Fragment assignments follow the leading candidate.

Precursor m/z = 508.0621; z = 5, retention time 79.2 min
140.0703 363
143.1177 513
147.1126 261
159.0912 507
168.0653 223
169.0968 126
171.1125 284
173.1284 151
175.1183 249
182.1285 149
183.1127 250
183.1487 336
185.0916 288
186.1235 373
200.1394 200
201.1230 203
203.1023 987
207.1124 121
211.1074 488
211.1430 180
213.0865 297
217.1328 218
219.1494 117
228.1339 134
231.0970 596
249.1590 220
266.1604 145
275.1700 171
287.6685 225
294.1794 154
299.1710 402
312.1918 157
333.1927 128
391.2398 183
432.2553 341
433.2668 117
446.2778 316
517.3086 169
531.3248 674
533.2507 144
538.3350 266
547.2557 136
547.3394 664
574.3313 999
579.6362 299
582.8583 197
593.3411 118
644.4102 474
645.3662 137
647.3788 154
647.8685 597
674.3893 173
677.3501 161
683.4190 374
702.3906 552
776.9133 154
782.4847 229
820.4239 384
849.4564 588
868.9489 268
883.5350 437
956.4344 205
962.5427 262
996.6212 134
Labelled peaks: 175.12 (y1 +R), 432.26 (y4 +SLG), 531.32 (y5 +V), 644.41 (y6 +I), 391.24 (y7²⁺ +H), 776.91 (y12²⁺), 820.42 (y13²⁺ +S), 868.95 (y14²⁺ +P), 579.64 (y14³⁺), 171.11 (b2 +AV), 299.17 (b3 +Q), 143.12 (a2), 159.09 (imm. W)
Suggested sequence: AVQVWDTPSYWREHHIVSLGR - almost certain
Mods: none | Chemical formula: C116H170N34O31 | Calculated mass: 2535.2771 Da | Bonds covered: 10 of 20 | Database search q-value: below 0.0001 | Source protein: Otoancorin (OTOA, F6W3I4) | Species: Equus caballus | Order not fixed by the main ion series: A1-V2, V4-T7, Y10-H14, S18-G20

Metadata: The specimen is from Equus caballus. The digestion used trypsin. Fragmentation: HCD.